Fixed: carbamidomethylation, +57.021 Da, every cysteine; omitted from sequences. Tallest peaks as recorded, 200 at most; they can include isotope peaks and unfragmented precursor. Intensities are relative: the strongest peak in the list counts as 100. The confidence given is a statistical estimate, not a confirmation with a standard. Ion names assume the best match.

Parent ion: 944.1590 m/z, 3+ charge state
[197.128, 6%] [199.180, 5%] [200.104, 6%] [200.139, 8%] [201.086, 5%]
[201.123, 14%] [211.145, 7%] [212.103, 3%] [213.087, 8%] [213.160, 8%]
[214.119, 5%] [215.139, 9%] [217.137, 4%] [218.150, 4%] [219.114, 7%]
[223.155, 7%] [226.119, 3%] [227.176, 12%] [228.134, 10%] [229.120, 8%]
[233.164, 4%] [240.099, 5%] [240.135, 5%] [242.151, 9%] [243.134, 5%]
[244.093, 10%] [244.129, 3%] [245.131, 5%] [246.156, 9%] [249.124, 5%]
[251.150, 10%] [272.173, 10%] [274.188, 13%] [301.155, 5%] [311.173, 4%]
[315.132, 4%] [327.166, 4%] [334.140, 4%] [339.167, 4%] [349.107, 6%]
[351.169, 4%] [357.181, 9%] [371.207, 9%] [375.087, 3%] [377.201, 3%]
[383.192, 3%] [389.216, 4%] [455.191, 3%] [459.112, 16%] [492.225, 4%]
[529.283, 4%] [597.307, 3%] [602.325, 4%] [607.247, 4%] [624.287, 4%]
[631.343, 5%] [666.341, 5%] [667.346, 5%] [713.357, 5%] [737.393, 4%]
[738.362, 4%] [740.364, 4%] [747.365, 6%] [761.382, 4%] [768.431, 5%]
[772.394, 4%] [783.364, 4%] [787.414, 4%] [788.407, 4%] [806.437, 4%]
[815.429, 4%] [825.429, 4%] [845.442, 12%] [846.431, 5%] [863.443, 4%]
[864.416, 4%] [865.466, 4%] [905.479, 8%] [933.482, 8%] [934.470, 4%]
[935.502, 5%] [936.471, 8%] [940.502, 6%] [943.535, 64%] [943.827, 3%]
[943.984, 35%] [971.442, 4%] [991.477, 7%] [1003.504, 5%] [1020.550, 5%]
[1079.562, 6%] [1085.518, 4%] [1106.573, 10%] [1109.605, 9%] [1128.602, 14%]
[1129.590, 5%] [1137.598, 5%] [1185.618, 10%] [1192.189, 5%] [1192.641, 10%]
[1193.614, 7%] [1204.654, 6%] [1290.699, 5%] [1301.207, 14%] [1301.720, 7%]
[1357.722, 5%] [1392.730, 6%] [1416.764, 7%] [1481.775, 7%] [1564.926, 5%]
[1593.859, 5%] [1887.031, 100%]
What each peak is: 274.19 is y2 +VR, 389.22 is y3 +D, 631.34 is y5 +EL, 845.44 is y7 +VD, 1192.64 is y10 +SFL, 1392.73 is y12 +SL, 865.47 is y15++ +HTV, 1128.60 is y20++, 219.11 is b2 +FA, 334.14 is b3 +D, 863.44 is b16++, 371.21 is y3-H2O, 940.50 is y8-H2O, 737.39 is y13-H2O++, 788.41 is y14-NH3++, 971.44 is b9-NH3
Candidate: FADQLVADQLHTVSLSFLVDELDVR
Probability: 0.90
Chemical formula: C127H200N32O41
Calculated monoisotopic mass: 2829.4549 Da
Precursor mass error: +0.1 ppm
Bond coverage: 11 of 24
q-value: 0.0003
Organism: Streptomyces rimosus

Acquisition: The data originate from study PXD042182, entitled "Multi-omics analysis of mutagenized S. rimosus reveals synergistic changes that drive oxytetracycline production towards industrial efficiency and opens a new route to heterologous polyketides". The sample comes from Streptomyces rimosus subsp. rimosus. Sample details: material: cells. Digested with trypsin. Acquired on Q Exactive HF. The software merged each recognised isotope cluster into one peak at charge 1.